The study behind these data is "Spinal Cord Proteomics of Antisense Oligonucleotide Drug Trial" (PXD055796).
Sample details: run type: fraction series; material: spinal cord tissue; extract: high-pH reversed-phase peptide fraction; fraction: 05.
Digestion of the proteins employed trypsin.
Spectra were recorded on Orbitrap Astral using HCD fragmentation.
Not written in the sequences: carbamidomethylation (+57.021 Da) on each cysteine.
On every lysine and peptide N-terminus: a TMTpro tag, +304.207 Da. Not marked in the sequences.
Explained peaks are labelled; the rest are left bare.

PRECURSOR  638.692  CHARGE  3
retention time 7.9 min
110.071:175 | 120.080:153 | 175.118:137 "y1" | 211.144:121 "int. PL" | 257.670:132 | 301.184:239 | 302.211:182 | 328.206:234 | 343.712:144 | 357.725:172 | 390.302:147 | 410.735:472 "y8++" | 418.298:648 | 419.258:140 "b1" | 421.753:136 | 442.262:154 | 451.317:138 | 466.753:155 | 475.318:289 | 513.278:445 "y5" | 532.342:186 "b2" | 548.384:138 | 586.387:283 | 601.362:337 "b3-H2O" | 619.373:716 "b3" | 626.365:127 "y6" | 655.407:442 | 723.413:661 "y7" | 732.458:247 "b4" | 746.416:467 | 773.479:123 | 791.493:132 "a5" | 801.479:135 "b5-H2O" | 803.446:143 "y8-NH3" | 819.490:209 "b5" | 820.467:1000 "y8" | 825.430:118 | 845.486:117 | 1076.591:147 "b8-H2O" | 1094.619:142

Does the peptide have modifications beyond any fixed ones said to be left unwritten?
None to report.

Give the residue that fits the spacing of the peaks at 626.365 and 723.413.
Between the peaks lies a gap of 97.048, matching proline (P), for which the residue mass is 97.053.

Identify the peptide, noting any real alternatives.
NLSLSSSTPPLPSPGR, probability 99%